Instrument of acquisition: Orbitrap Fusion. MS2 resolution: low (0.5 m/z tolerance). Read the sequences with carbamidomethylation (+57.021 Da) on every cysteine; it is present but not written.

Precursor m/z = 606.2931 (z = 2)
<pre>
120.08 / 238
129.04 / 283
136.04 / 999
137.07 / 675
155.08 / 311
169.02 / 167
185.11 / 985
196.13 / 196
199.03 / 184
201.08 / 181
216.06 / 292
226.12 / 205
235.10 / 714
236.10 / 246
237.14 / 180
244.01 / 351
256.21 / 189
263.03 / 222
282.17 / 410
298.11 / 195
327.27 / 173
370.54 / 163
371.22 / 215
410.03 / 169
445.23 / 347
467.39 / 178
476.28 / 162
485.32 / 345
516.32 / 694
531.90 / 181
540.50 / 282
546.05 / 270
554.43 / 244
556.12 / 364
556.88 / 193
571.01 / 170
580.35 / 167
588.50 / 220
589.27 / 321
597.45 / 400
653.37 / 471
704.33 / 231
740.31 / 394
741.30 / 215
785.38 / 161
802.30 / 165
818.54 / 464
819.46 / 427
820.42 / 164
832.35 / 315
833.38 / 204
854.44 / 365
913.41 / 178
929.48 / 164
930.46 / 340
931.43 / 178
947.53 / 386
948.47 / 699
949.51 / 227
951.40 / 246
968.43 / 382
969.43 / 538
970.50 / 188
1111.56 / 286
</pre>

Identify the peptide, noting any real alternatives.
NENNSHAFIR[Label:13C(6)15N(4)]
How sure: high

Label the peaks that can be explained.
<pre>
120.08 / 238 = F immonium
129.04 / 283 = ?
136.04 / 999 = ?
137.07 / 675 = ?
155.08 / 311 = ?
169.02 / 167 = ?
185.11 / 985 = y1
196.13 / 196 = ?
199.03 / 184 = ?
201.08 / 181 = ?
216.06 / 292 = a2
226.12 / 205 = b2-H2O
235.10 / 714 = ?
236.10 / 246 = ?
237.14 / 180 = ?
244.01 / 351 = b2
256.21 / 189 = ?
263.03 / 222 = ?
282.17 / 410 = ?
298.11 / 195 = y2
327.27 / 173 = y5(2+)
370.54 / 163 = ?
371.22 / 215 = ?
410.03 / 169 = ?
445.23 / 347 = y3
467.39 / 178 = ?
476.28 / 162 = ?
485.32 / 345 = ?
516.32 / 694 = y4
531.90 / 181 = ?
540.50 / 282 = ?
546.05 / 270 = ?
554.43 / 244 = ?
556.12 / 364 = ?
556.88 / 193 = ?
571.01 / 170 = ?
580.35 / 167 = ?
588.50 / 220 = ?
589.27 / 321 = ?
597.45 / 400 = precursor-H2O(2+)
653.37 / 471 = y5
704.33 / 231 = ?
740.31 / 394 = y6
741.30 / 215 = y6 M+1
785.38 / 161 = ?
802.30 / 165 = ?
818.54 / 464 = ?
819.46 / 427 = ?
820.42 / 164 = ?
832.35 / 315 = ?
833.38 / 204 = ?
854.44 / 365 = y7
913.41 / 178 = ?
929.48 / 164 = ?
930.46 / 340 = ?
931.43 / 178 = ?
947.53 / 386 = ?
948.47 / 699 = ?
949.51 / 227 = ?
951.40 / 246 = y8-NH3
968.43 / 382 = y8
969.43 / 538 = ?
970.50 / 188 = ?
1111.56 / 286 = ?
</pre>